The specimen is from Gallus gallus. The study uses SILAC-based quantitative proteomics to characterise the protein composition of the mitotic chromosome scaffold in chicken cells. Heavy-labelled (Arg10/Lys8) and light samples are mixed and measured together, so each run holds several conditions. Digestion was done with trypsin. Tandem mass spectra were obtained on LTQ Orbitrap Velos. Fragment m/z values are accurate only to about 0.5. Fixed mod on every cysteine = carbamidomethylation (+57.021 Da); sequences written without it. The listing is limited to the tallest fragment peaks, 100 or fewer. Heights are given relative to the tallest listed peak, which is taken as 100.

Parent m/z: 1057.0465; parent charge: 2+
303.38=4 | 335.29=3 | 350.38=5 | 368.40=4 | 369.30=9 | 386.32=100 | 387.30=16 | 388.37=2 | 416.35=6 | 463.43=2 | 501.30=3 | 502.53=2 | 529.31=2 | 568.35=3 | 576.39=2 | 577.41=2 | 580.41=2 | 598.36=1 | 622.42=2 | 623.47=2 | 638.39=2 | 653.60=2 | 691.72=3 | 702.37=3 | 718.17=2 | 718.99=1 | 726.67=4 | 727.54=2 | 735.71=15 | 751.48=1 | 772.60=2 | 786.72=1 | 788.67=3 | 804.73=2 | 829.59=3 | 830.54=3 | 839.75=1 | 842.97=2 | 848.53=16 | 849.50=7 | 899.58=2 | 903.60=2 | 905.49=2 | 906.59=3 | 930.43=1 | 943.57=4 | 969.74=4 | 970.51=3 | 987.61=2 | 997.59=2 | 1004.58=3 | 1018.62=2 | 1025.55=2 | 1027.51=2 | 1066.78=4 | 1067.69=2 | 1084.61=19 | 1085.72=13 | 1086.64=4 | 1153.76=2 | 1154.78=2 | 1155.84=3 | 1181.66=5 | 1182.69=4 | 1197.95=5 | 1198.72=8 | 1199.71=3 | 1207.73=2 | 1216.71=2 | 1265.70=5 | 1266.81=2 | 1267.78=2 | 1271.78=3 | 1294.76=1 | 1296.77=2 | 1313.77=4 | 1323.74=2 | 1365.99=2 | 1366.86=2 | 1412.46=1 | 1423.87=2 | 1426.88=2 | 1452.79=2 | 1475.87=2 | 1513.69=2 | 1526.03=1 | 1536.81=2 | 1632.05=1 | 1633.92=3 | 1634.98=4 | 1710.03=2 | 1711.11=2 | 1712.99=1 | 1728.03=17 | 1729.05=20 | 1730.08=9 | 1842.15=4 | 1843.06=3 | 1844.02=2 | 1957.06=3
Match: (ac)-MELLDSPAPLRPLHDNPR (prob. 99%)
Formula: C92H149N27O28S | Precursor error: -0.1 ppm | Explained intensity: 51% | Cleavages seen: 10 of 17 | Protein: DNA topoisomerase 2-alpha (TOP2A, O42130) | Location: 1-18 | Protein's organism: Gallus gallus | Residues the ladder does not order: M1-E2, L4-D5, S6-L10, P17-R18
Peaks accounted for: 386.32 [y3]; 501.30 [y4]; 638.39 [y5]; 751.48 [y6]; 848.53 [y7]; 1004.58 [y8]; 735.71 [y13++]; 303.38 [b2]; 416.35 [b3]; 1265.70 [b11]; 1728.03 [b15]; 1842.15 [b16]; 368.40 [y3-H2O]; 369.30 [y3-NH3]; 387.30 [y3 M+1]; 849.50 [y7 M+1]; 1266.81 [b11 M+1]; 1729.05 [b15 M+1]; 1843.06 [b16 M+1]